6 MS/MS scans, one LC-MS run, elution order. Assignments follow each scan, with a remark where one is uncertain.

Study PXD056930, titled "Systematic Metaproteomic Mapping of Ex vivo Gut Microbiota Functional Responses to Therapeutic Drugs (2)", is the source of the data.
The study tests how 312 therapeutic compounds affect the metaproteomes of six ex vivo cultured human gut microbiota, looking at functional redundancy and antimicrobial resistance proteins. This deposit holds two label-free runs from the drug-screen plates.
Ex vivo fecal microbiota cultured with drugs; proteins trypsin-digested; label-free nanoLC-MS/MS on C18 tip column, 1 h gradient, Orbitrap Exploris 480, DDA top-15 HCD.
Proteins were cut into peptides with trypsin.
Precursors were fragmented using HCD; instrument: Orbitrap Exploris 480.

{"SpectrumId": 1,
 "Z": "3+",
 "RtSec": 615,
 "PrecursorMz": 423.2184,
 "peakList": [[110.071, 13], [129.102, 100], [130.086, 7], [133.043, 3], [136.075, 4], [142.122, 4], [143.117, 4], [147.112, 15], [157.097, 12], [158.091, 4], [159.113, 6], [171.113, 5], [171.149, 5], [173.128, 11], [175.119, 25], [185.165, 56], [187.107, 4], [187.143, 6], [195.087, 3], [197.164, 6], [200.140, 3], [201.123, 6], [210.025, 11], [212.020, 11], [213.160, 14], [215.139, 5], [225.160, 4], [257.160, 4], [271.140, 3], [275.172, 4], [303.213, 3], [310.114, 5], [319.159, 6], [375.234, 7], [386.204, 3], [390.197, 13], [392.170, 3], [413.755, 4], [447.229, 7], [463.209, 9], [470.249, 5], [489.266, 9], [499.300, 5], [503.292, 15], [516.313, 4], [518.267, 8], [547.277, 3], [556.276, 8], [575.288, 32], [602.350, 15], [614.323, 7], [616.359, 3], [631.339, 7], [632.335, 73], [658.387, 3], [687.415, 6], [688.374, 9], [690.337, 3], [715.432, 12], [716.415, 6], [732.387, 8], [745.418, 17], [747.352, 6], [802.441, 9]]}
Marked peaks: no ion series assigned
Call: no peptide assigned

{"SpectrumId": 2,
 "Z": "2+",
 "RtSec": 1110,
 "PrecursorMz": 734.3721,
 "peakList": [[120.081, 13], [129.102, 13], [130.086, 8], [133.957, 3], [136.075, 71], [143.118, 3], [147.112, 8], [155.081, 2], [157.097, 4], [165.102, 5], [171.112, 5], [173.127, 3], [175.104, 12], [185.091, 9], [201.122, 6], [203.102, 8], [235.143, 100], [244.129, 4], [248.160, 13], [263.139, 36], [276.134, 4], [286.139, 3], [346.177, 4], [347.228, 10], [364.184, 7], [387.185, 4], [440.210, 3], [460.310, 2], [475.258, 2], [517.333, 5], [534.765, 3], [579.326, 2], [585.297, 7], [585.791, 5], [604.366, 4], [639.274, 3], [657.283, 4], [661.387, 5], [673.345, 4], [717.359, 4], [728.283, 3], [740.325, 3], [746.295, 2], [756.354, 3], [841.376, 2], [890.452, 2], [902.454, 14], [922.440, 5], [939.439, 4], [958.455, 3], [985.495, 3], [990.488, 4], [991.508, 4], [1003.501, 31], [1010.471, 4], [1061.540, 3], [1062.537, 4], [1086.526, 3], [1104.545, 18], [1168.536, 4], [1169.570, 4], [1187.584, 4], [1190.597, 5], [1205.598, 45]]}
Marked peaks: 147.112 is y1; 248.160 is y2; 347.228 is y3; 460.310 is y4; 517.333 is y5; 604.366 is y6; 661.387 is y7; 902.454 is y10; 1003.501 is y11; 1104.545 is y12; 1205.598 is y13; 263.139 is b2; 364.184 is b3; 129.102 is y1-H2O; 130.086 is y1-NH3; 985.495 is y11-H2O; 1187.584 is y13-H2O; 346.177 is b3-H2O; 235.143 is a2; 143.118 is internal GI-CO; 171.112 is internal GI; 173.127 is internal VT-CO; 185.091 is internal TT-H2O; 201.122 is internal VT; 203.102 is internal TT; 136.075 is imm(Y)
Call: YVTTTN[-17.0265]GSGSGIVTK (favoured, 70%)

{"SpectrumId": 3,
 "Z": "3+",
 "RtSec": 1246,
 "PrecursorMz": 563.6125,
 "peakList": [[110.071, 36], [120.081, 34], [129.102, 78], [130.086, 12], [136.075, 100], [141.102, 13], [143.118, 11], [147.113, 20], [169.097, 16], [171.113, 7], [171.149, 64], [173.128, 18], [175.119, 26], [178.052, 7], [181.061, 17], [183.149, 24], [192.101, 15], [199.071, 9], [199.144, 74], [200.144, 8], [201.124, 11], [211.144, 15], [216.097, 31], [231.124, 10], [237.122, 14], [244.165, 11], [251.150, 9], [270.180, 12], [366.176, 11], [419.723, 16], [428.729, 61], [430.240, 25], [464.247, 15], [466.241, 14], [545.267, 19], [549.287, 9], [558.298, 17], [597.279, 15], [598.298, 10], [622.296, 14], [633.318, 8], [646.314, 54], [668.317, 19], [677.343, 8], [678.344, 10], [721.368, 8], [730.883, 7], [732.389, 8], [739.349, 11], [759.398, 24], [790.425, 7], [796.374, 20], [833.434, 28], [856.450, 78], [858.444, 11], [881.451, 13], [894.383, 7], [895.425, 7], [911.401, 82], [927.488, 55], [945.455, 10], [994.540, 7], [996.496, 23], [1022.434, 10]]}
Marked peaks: 175.119 is y1; 622.296 is y5; 721.368 is y6; 945.455 is y8; 598.298 is y10^2+; 633.318 is b11^2+; 558.298 is y5-CH4SO; 994.540 is y9-CH4SO; 237.122 is a2; 110.071 is imm(H); 136.075 is imm(Y)
Call: YTDLHLSHVAQM[+15.9949]TR at M+1 (favoured, 65%)

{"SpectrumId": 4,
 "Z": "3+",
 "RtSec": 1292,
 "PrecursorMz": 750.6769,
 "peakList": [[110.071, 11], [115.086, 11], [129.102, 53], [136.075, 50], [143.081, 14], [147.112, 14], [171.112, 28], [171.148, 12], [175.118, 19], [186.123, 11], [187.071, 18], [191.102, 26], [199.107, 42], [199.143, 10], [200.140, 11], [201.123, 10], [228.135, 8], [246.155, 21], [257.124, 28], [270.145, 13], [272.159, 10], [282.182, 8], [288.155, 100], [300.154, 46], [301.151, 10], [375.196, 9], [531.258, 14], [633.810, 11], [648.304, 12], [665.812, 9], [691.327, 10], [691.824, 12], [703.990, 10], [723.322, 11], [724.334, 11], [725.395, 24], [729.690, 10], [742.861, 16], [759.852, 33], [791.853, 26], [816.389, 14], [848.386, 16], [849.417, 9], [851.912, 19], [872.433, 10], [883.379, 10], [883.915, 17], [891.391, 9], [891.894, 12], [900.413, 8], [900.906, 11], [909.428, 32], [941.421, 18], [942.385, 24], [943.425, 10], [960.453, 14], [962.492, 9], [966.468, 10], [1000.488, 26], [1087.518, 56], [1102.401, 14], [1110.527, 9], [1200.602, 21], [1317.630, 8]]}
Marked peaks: 191.102 is y2; 288.155 is y3; 849.417 is b8; 1110.527 is b10; 648.304 is b12^2+; 691.824 is b13^2+; 270.145 is y3-H2O; 891.391 is b17-H2O^2+; 110.071 is imm(H); 136.075 is imm(Y); 891.894 is b17-H2O^2+ isotope
Call: KVSPNDHANFGQSTNDSYPTA (probable, 90%)
Mods: none

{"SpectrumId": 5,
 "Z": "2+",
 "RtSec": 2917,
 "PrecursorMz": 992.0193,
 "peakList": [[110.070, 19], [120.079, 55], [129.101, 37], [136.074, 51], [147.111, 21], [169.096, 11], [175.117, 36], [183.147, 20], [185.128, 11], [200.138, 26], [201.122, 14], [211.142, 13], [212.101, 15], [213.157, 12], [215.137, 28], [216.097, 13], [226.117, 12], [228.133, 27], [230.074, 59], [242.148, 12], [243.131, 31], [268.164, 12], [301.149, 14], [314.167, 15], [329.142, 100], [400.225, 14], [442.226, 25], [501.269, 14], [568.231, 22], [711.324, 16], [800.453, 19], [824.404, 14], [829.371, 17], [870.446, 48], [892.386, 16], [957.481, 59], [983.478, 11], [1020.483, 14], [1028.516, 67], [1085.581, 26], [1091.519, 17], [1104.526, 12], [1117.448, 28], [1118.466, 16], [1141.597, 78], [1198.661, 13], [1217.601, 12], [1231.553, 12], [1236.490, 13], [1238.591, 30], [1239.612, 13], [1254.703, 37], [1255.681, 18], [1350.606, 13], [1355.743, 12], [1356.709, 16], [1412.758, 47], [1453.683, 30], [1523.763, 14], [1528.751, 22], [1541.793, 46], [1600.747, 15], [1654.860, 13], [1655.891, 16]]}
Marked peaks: 175.117 is y1; 870.446 is y7; 957.481 is y8; 1028.516 is y9; 1141.597 is y10; 1355.743 is y12; 1412.758 is y13; 1541.793 is y14; 1654.860 is y15; 230.074 is b2; 329.142 is b3; 442.226 is b4; 1523.763 is y14-H2O; 711.324 is b7-H2O; 824.404 is b8-H2O; 301.149 is a3; 185.128 is internal IA; 200.138 is internal NL-CO; 213.157 is internal VI; 215.137 is internal TI; 228.133 is internal NL; 243.131 is internal IE
Call: NDVIEGTIIASPWNNLAR (secure, 99%)
Mods: none

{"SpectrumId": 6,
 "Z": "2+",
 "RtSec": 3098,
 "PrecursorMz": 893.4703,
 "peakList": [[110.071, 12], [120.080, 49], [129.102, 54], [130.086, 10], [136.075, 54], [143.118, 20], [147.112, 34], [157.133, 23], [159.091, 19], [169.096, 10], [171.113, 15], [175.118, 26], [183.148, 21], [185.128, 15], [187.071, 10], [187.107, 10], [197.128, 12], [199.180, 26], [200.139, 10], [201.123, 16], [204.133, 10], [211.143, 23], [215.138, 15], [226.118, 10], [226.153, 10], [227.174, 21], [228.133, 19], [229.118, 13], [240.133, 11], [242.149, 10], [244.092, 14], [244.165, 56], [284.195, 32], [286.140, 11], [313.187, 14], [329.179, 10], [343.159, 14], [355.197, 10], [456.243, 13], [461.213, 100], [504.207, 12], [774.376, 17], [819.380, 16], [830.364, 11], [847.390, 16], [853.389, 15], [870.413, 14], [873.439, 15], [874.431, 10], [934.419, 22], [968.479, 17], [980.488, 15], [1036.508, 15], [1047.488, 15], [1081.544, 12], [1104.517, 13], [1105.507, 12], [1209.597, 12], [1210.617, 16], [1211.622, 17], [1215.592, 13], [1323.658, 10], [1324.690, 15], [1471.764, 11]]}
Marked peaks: 147.112 is y1; 204.133 is y2; 461.213 is y4; 819.380 is y8; 1047.488 is y10; 1104.517 is y11; 227.174 is b2; 284.195 is b3; 129.102 is y1-H2O; 130.086 is y1-NH3; 187.107 is y2-NH3; 199.180 is a2; 228.133 is internal GLG; 286.140 is internal LGD; 343.159 is internal GLGD
Call: ILGLGDLGIN[+0.9840]GMGIPC[+57.0215]GK (secure, 99%)
Mods: deamidation on N10 and carbamidomethylation on C16